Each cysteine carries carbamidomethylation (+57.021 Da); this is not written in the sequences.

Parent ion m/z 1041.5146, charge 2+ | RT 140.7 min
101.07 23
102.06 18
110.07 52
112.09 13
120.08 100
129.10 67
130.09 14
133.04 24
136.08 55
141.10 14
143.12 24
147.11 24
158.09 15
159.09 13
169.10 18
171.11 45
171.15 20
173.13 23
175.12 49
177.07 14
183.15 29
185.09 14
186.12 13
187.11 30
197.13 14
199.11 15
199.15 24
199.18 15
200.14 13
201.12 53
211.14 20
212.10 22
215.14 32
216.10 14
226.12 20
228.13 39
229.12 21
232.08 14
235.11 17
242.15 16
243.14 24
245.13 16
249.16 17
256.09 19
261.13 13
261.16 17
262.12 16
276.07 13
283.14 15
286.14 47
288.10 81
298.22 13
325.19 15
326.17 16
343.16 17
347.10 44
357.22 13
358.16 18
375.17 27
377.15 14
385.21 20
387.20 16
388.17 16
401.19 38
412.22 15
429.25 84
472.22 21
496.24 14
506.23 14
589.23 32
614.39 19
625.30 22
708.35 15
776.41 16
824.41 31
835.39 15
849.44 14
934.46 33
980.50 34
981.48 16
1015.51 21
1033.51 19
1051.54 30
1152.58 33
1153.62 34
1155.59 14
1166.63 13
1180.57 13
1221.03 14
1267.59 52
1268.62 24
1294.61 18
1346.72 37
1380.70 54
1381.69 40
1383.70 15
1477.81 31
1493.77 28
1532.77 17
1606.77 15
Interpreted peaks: 101.07: imm(Q) | 102.06: imm(E) | 112.09: imm(R-NH3) | 120.08: imm(F) | 133.04: imm(C(cam)) | 158.09: y1-NH3 | 175.12: y1 | 228.13: internal-AGV | 232.08: b2 | 347.10: b3 | 358.16: internal-DLE | 589.23: b5 | 625.30: y5 | 824.41: y7 | 980.50: y9 | 1033.51: y10-H2O | 1051.54: y10 | 1152.58: y11 | 1267.59: y12 | 1380.70: y13 | 1493.77: y14
Call: ACDLEILDTAGVAQFTAMR, probability 90%
PTMs: only the fixed ones; Formula: C88H144N24O30S2; Explained intensity: 27%; Bond coverage: 11 of 18; Source protein: Ras-related protein RSR1 (RSR1, P52498); Order not shown by the fragments: A1-C2, L4-E5, G11-V12, A13-Q14, F15-M18

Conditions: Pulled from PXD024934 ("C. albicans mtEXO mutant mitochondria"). This one is from Candida albicans. Recorded for this sample: material: isolated mitochondria; extract: FASP trypsin digest. Digestion: trypsin. The measurements used LTQ Orbitrap Elite as the mass spectrometer and HCD for fragmentation.